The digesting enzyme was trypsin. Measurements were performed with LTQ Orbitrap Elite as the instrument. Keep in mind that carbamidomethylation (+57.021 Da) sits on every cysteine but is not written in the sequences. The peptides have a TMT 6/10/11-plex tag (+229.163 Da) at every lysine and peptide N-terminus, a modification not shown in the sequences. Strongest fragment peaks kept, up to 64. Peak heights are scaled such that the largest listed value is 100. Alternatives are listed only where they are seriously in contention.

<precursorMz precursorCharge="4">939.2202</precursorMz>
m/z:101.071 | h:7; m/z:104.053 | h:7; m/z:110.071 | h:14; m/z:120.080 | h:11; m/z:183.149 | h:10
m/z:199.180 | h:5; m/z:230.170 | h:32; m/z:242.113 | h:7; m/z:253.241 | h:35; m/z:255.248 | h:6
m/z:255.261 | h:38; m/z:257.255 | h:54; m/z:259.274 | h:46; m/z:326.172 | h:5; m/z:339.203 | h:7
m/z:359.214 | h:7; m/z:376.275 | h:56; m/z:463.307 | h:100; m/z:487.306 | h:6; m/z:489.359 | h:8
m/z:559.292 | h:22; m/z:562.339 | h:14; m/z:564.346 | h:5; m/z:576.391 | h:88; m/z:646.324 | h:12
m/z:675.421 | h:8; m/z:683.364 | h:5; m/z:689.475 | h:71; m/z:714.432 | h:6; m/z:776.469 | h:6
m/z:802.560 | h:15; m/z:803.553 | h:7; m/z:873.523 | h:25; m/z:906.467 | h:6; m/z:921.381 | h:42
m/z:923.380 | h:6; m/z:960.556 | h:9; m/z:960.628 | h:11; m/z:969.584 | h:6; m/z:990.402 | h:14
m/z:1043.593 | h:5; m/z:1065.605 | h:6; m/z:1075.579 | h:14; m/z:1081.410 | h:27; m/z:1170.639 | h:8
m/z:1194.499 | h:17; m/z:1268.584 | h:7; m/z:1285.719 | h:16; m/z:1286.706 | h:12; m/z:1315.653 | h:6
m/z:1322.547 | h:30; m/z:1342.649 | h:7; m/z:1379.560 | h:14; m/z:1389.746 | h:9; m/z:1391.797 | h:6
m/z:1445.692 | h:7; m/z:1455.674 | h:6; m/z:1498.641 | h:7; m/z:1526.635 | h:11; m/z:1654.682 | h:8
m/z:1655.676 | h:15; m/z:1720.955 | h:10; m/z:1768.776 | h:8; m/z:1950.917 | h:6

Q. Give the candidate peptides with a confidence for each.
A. EAESCDCLQGFQLTHSLGGGTGAGMGTLLISK (0.99)

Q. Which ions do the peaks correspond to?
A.
m/z 101.071: imm Q
m/z 104.053: imm M
m/z 110.071: imm H
m/z 120.080: imm F
m/z 230.170: intact tag
m/z 359.214: b1
m/z 376.275: y1
m/z 463.307: y2
m/z 559.292: b3
m/z 576.391: y3
m/z 646.324: b4
m/z 689.475: y4
m/z 802.560: y5
m/z 921.381: b6
m/z 960.628: y7
m/z 1081.410: b7
m/z 1194.499: b8
m/z 1322.547: b9
m/z 1498.641: a11
m/z 1526.635: b11

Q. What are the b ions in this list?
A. b1, b3, b4, b6, b7, b8, b9 and b11.

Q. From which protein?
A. Tubulin beta chain (MGAL_10B062754, A0A8B6FS13), residues 123 to 154.